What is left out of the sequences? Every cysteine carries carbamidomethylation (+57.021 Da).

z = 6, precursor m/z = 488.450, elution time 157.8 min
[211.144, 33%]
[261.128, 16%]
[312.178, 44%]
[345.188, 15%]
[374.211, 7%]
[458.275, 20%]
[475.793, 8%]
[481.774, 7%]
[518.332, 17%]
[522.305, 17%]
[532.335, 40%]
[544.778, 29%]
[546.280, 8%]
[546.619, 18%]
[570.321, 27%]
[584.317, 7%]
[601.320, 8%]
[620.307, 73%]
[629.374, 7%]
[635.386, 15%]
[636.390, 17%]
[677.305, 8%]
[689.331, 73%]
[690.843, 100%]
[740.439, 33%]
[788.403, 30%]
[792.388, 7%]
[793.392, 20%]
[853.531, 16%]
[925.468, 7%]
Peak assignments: [(374.211, "y3"), (689.331, "y5"), (788.403, "y6"), (925.468, "y7"), (690.843, "y11++"), (546.280, "y14+++"), (345.188, "b3"), (458.275, "b4"), (740.439, "b7"), (475.793, "b9++"), (532.335, "b10++"), (211.144, "LP internal")]
Ranking:
1. STRLPGKPLLLIAGKPMVQHVWEQAR (90%)
Modifications: none
Share of listed intensity explained: 51%
Bonds covered: 11 of 25
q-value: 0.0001
From protein: 3-deoxy-manno-octulosonate cytidylyltransferase (kdsB, Q88LM7)
Observed mass: 2924.656 Da
Order not fixed by the main ion series: S1-R3, P5-K7, P8-L9, A13-K15, P16-Q19, W22-E23, Q24-R26

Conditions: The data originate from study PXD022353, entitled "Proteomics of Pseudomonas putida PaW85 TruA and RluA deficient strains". The sample under study is from Pseudomonas putida KT2440. Sample details: strain: PaW85 (KT2440 isogenic); material: whole cells; genotype: rluA deletion; medium: M9 glucose + casamino acids; time: mid-log phase. Proteins were subjected to digestion with trypsin. Source instrument: LTQ Orbitrap XL.